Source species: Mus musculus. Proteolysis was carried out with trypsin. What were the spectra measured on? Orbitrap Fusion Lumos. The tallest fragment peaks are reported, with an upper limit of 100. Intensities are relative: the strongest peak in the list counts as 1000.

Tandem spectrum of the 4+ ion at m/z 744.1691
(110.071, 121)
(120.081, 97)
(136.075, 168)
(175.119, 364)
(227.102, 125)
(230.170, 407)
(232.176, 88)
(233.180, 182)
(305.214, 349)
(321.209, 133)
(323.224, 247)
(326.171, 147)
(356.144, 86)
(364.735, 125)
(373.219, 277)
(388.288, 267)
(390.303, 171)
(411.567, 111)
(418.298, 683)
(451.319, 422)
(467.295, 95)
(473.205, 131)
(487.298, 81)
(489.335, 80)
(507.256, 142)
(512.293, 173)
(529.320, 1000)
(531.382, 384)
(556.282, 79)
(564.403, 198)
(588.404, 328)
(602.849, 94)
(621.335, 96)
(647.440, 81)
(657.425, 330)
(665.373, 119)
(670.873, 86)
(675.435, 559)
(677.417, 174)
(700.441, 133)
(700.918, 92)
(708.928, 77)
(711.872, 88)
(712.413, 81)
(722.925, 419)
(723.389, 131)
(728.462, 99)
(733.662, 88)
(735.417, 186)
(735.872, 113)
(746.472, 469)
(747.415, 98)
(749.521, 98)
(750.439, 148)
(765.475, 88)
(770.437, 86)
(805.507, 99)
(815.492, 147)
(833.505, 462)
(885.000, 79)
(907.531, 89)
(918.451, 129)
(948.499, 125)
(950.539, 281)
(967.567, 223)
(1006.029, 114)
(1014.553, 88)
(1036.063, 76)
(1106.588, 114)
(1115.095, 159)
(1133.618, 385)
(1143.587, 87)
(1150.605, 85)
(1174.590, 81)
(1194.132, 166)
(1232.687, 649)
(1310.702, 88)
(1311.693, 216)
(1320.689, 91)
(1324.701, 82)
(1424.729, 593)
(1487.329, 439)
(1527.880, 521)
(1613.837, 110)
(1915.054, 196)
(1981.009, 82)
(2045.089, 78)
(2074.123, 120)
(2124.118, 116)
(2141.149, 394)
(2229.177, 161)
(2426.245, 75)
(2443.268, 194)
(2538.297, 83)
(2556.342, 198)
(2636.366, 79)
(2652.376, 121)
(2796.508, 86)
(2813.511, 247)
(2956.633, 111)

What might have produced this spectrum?
(tmtpro)-ILGSASPEEEQEK(tmtpro)PILDRPTR (prob. 99%)

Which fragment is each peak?
175.12	y1
305.21	whole tag
356.14	internal PEE
373.22	y3
390.30	a1
418.30	b1
467.30	y9^3
512.29	y4-NH3
529.32	y4
531.38	b2
588.40	b3
647.44	a4
657.43	b4-H2O
675.44	b4
700.44	y9^2
728.46	b5-H2O
746.47	b5
805.51	a6
815.49	b6-H2O
833.51	b6
885.00	y12-NH3^2
950.54	y8-NH3
967.57	y8
1487.33	prec^2
1915.05	y13
2124.12	y15-NH3
2141.15	y15
2426.25	y19-NH3
2443.27	y19
2556.34	y20